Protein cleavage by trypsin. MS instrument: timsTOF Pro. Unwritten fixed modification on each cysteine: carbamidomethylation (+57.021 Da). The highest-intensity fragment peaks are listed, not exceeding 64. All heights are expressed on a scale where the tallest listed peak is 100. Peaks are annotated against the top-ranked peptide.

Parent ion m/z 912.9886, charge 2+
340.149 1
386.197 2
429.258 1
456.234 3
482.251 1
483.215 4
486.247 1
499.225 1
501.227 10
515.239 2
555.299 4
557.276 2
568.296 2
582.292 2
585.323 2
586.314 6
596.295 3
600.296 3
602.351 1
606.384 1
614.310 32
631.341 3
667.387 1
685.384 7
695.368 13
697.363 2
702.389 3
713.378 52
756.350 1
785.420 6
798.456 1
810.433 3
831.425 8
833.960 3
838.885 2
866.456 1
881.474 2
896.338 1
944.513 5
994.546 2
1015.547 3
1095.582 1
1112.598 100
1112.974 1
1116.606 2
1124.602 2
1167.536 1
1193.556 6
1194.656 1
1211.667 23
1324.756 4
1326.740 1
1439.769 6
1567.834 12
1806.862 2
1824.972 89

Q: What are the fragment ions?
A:
mz,ion
631.341,y5
702.389,y6 +A
831.425,y7 +E
944.513,y8 +L
1015.547,y9 +A
1112.598,y10 +P
1211.667,y11 +V
1324.756,y12 +I
1439.769,y13 +D
1567.834,y14 +Q
833.960,y15++ +V
386.197,b4
501.227,b5 +D
614.310,b6 +I
713.378,b7 +V
810.433,b8 +P
881.474,b9 +A
994.546,b10 +L
1095.582,y10-NH3
1194.656,y11-NH3
483.215,b5-H2O
596.295,b6-H2O
695.368,b7-H2O
586.314,a6
685.384,a7
1824.972,parent

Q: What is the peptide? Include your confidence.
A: SAVQDIVPALEASQQLR, very strong, 99%

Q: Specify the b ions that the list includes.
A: b4, b5, b6, b7, b8, b9 and b10.